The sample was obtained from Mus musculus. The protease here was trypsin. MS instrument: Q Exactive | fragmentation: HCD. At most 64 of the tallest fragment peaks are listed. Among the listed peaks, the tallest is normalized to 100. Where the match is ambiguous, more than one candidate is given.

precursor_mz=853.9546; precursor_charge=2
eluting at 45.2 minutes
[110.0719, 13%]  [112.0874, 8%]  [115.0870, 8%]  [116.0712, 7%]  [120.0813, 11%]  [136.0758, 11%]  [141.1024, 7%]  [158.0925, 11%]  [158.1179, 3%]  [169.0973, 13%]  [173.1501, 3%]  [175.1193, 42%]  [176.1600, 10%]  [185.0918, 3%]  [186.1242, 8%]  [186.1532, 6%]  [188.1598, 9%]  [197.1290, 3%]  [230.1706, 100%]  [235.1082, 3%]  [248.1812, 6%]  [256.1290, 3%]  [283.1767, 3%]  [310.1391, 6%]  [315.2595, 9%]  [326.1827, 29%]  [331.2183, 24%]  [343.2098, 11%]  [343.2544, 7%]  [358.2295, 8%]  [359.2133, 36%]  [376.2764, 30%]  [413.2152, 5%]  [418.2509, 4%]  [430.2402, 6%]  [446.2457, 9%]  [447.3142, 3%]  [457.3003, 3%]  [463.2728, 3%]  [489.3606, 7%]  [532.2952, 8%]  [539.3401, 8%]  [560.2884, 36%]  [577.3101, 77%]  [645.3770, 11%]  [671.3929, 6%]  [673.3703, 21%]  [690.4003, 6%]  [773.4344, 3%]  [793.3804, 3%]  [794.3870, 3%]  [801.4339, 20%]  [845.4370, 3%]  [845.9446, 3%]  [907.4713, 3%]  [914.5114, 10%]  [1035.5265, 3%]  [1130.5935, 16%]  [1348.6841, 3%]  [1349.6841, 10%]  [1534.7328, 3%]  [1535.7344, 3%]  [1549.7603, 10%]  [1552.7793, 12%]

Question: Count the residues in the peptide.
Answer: It has 13 residues.

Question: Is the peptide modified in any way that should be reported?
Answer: Yes, the following: a TMT 6/10/11-plex tag on the N-terminus.

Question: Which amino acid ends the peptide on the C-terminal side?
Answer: R (arginine).

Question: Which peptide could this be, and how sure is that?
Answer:
- (tmt)-ESNLQLTDFSPAR (confidence 99%)

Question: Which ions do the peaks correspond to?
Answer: {"112.09": "immonium R-NH3", "120.08": "immonium F", "141.10": "PA-CO internal", "158.09": "y1-NH3", "169.10": "PA internal", "175.12": "y1", "185.09": "SP internal", "230.17": "intact tag", "235.11": "FS internal", "256.13": "SPA internal", "326.18": "y3-NH3", "331.22": "a1", "343.21": "y3", "359.21": "b1", "413.22": "y4-NH3", "418.25": "a2", "430.24": "y4", "446.25": "b2", "532.30": "a3", "560.29": "b3", "577.31": "y5", "645.38": "a4", "673.37": "b4", "773.43": "a5", "793.38": "y7", "801.43": "b5", "845.44": "p-NH3(2+)", "845.94": "p-NH3(2+) 13C", "914.51": "b6", "1130.59": "b8", "1348.68": "y12"}

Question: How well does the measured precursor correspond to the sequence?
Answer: Computed m/z 853.9492, giving +6.3 ppm error.

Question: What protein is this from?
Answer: Actin maturation protease (Actmap, J3QPC3), residues 317 to 329.

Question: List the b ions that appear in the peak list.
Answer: b1, b2, b3, b4, b5, b6 and b8.

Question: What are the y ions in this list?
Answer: y1, y3, y4, y5, y7 and y12.